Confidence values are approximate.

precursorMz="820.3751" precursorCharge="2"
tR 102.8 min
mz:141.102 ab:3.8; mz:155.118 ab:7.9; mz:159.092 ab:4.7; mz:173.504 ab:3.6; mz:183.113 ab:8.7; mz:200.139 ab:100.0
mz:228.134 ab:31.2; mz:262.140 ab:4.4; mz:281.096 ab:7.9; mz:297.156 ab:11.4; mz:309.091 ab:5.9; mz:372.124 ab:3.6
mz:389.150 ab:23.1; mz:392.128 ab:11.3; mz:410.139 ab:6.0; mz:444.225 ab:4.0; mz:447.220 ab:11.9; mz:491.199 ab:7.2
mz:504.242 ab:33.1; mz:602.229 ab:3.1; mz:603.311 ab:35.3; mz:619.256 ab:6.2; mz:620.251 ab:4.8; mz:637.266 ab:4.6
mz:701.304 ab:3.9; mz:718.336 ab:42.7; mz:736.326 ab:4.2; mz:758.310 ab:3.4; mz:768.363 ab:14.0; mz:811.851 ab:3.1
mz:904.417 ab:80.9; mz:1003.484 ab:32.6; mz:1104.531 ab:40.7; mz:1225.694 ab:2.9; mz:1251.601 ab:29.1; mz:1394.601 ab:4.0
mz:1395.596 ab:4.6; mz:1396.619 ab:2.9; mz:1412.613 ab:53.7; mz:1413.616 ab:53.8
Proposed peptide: NIC(+58.01)FTVWDVGGQDK (99%)
Chemical formula: C72H106N18O24S
Calculated monoisotopic mass: 1638.7348 Da
Cleavages seen: 10 of 13
Precursor neutral mass: 1638.736 Da
Order taken from the database: N1-I2, G11-Q12, D13-K14
Annotation:
mz:141.102 ab:3.8 unknown; mz:155.118 ab:7.9 unknown; mz:159.092 ab:4.7 imm W; mz:173.504 ab:3.6 unknown; mz:183.113 ab:8.7 unknown; mz:200.139 ab:100.0 a2
mz:228.134 ab:31.2 b2; mz:262.140 ab:4.4 y2; mz:281.096 ab:7.9 internal C(+58.01)F-CO; mz:297.156 ab:11.4 unknown; mz:309.091 ab:5.9 internal C(+58.01)F; mz:372.124 ab:3.6 b3-NH3
mz:389.150 ab:23.1 b3; mz:392.128 ab:11.3 internal C(+58.01)FT-H2O; mz:410.139 ab:6.0 internal C(+58.01)FT; mz:444.225 ab:4.0 unknown; mz:447.220 ab:11.9 y4; mz:491.199 ab:7.2 unknown
mz:504.242 ab:33.1 y5; mz:602.229 ab:3.1 unknown; mz:603.311 ab:35.3 y6; mz:619.256 ab:6.2 b5-H2O; mz:620.251 ab:4.8 unknown; mz:637.266 ab:4.6 b5
mz:701.304 ab:3.9 y7-NH3; mz:718.336 ab:42.7 y7; mz:736.326 ab:4.2 unknown; mz:758.310 ab:3.4 unknown; mz:768.363 ab:14.0 unknown; mz:811.851 ab:3.1 unknown
mz:904.417 ab:80.9 y8; mz:1003.484 ab:32.6 y9; mz:1104.531 ab:40.7 y10; mz:1225.694 ab:2.9 unknown; mz:1251.601 ab:29.1 y11; mz:1394.601 ab:4.0 y12-H2O
mz:1395.596 ab:4.6 y12-NH3; mz:1396.619 ab:2.9 unknown; mz:1412.613 ab:53.7 y12; mz:1413.616 ab:53.8 y12 iso1

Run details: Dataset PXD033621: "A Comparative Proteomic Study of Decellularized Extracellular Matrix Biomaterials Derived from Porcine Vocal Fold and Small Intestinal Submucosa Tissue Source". Sample source (organism): Sus scrofa. The sample: material: vocal fold; treatment: decellularized. Digestion of the proteins employed trypsin. MS instrument: Orbitrap Fusion.